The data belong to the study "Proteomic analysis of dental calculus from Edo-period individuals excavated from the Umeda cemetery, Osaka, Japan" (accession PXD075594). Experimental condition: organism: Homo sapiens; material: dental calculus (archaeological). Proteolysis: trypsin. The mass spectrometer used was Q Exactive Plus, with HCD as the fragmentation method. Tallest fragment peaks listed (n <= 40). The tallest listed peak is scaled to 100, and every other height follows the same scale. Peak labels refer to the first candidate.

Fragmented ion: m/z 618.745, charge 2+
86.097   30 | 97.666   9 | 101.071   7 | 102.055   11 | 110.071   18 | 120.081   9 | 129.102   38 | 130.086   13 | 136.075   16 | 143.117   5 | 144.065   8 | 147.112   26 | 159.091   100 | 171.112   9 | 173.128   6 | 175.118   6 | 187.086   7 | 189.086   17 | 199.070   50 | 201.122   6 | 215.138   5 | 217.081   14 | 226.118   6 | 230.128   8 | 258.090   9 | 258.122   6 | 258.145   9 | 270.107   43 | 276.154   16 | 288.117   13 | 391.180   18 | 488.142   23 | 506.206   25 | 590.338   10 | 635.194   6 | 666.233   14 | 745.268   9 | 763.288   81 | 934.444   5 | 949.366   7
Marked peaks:
| m/z | ion |
|---|---|
| 147.112 | y1 |
| 276.154 | y2 |
| 391.180 | y3 |
| 506.206 | y4 |
| 666.233 | y5 |
| 763.288 | y6 |
| 949.366 | y7 |
| 217.081 | b2 |
| 288.117 | b3 |
| 129.102 | y1-H2O |
| 130.086 | y1-NH3 |
| 258.145 | y2-H2O |
| 199.070 | b2-H2O |
| 270.107 | b3-H2O |
| 189.086 | a2 |
| 230.128 | internal-AW-CO |
| 258.090 | internal-PC[Carbamidomethyl] |
| 258.122 | internal-AW |
| 488.142 | internal-PC[Carbamidomethyl]N[Deamidated]D |
| 102.055 | E immonium |
| 159.091 | W immonium |
Proposed peptide: DTAWPC[Carbamidomethyl]N[Deamidated]DEK, probability 99%
Modified residues: carbamidomethylation on C6 and deamidation on N7 | Molecular formula: C51H73N13O21S | Matched intensity: 75% | Measured neutral mass: 1235.475 Da | Residues the ladder does not order: D1-T2